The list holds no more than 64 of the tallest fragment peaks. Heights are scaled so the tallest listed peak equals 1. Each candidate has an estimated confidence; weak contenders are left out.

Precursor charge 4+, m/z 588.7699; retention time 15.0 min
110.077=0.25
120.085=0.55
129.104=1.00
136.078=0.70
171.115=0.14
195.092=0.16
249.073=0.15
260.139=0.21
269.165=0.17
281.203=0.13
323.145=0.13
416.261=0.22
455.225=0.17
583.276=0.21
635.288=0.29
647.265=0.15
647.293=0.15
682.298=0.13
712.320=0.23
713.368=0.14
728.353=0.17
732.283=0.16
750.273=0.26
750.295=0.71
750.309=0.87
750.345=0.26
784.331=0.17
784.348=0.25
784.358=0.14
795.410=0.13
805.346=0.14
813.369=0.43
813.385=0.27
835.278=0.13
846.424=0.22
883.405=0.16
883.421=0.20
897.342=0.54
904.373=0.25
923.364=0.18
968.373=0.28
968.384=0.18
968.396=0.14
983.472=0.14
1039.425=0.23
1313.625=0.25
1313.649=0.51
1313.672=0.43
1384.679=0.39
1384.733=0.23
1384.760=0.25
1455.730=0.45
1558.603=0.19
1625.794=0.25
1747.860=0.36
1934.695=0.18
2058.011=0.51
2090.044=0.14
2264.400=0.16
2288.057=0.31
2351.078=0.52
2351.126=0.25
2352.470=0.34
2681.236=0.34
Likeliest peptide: AERYDDM[Oxidation]AAAMKAVTEQGHEL
Estimated probability: 0.99
Modified residues: oxidation on M7 | Explained intensity: 34% | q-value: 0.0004 | Protein's organism: Homo sapiens | Measured neutral mass: 2351.050 Da | Order not fixed by the main ion series: A1-D5, A10-K12, A13-V14, G18-L21
Peak assignments: 136.078 imm(Y) | 323.145 internal-QGH | 455.225 y4 | 583.276 y5 | 635.288 b5 | 712.320 y6 | 728.353 y14(2+) | 732.283 b6-H2O | 750.309 b6 | 813.369 y7 | 897.342 b7 | 904.373 b8-CH4SO | 968.373 b8 | 983.472 y9 | 1039.425 b9 | 1313.649 y12 | 1384.679 y13 | 1455.730 y14

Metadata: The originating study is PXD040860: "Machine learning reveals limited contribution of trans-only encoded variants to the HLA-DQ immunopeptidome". Taxonomy: Homo sapiens. The sample: run type: fraction series; strain: IHW09090; material: HLA-homozygous B lymphoblastoid cells; medium: RPMI with 15% fetal bovine serum and sodium pyruvate; extract: HLA-DQ-bound peptides (SPVL3 antibody affinity eluate); fraction: RP-HPLC fraction 23. Which protease was used? None; the peptides were measured undigested. Instrument: TripleTOF 5600.